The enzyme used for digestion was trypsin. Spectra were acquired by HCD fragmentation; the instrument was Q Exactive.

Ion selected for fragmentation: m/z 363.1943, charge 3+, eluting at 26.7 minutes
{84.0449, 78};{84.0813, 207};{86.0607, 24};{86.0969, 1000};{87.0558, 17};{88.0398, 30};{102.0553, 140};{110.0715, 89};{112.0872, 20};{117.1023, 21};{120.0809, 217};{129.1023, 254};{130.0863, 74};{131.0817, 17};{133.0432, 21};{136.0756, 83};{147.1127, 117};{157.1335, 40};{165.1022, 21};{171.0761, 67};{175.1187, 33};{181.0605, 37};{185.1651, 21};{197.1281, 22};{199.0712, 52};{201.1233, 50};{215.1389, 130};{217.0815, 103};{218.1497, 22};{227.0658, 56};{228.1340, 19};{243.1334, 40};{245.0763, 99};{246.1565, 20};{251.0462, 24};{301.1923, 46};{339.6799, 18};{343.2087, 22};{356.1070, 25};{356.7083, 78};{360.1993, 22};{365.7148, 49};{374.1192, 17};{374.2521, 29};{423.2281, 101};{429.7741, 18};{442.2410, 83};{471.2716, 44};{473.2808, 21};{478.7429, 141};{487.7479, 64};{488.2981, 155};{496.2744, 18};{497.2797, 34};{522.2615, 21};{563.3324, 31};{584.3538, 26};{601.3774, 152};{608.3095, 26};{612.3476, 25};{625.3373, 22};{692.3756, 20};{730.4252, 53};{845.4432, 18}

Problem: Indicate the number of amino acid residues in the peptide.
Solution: 9 residues long.

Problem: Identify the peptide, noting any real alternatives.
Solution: LEDELNRAK (90%)

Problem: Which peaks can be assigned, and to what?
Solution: 86.0969 is imm L/I; 129.1023 is y1-H2O+; 84.0813 is imm K-NH3; 488.2981 is y4+; 601.3774 is y5+; 478.7429 is y8-H2O++; 102.0553 is imm E; 215.1389 is a2+; 147.1127 is y1+; 217.0815 is internal ED-CO; 423.2281 is y7++; 245.0763 is internal ED; 356.7083 is y6-H2O++; 84.0449 is imm E-H2O; 130.0863 is y1-NH3+; 487.7479 is y8++; 227.0658 is internal ED-H2O; 730.4252 is y6+; 201.1233 is y2-NH3+; 365.7148 is y6++; 301.1923 is y5++; 471.2716 is y4-NH3+; 243.1334 is b2+; 88.0398 is imm D; 374.2521 is y3+; 584.3538 is y5-NH3+; 356.1070 is internal EDE-H2O; 218.1497 is y2+; 112.0872 is imm R-NH3; 228.1340 is internal LN; 845.4432 is y7+; 87.0558 is imm N; 374.1192 is internal EDE

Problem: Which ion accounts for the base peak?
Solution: Ion imm L/I is the peak at m/z 86.0969: the immonium ion of leucine or isoleucine.

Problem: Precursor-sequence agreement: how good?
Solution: Calculated m/z: 363.1963; error: -5.4 ppm.

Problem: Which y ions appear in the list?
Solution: y1, y2, y3, y4, y5, y6, y7 and y8.

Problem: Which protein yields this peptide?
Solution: Desmoplakin (DSP, P15924), residues 1832 to 1840.